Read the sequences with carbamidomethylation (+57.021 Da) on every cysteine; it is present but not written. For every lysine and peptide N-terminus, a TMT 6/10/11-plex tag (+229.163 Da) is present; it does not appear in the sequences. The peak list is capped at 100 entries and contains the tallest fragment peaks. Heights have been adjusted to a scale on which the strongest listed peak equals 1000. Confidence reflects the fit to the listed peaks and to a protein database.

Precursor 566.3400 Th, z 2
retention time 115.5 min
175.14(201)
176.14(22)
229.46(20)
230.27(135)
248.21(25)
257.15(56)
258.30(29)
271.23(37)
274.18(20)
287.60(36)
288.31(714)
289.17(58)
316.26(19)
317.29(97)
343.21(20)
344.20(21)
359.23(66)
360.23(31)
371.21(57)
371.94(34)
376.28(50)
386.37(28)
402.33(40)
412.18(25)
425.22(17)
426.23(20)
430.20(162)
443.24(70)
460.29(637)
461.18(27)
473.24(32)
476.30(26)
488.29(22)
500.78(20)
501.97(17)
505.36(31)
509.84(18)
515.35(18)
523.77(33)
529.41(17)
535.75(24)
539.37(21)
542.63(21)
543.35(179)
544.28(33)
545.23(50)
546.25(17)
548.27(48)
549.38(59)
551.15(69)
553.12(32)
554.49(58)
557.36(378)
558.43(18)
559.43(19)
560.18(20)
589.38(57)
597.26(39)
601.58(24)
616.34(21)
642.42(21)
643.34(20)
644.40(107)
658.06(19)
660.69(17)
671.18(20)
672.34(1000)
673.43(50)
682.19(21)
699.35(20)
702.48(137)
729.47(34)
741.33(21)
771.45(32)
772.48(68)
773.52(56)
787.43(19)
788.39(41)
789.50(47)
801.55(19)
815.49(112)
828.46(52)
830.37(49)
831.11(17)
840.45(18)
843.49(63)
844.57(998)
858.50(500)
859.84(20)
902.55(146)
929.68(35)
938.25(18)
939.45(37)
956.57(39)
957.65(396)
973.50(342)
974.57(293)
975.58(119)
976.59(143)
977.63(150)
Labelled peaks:
- b4, 672.34
- y3, 460.29
- b5, 858.50
- b6, 957.65
- parent-H2O²⁺, 557.36
- y1, 175.14
- b3, 543.35
- b2, 430.20
- y5, 702.48
- y6, 815.49
- a4, 644.40
- b1, 317.29
- y3-NH3, 443.24
- y4, 589.38
- y2-NH3, 257.15
- b4 13C, 673.43
- a2, 402.33
- b3 13C, 544.28
- y3 13C, 461.18
- y2, 274.18
Candidate sequences:
1. SILEWVR (98%)
Modified residues: only the fixed ones | Chemical formula: C50[13C]4H87N12[15N]O13 | Calculated monoisotopic mass: 1130.6651 Da | Mass error: +0.3 ppm | Backbone bonds with an ion: 6 of 6 | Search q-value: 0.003 | Measured neutral mass: 1130.665 Da

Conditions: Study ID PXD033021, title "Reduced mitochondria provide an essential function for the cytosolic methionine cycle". Sample organism: Paratrimastix pyriformis. Recorded for this sample: material: cells; tmt channels: differential centrifugation subcellular fractions (LOPIT). Peptides were produced with trypsin as the protease. Mass spectrometer Orbitrap Fusion, fragmentation CID. Low-resolution MS/MS; allow 0.5 m/z on fragment masses.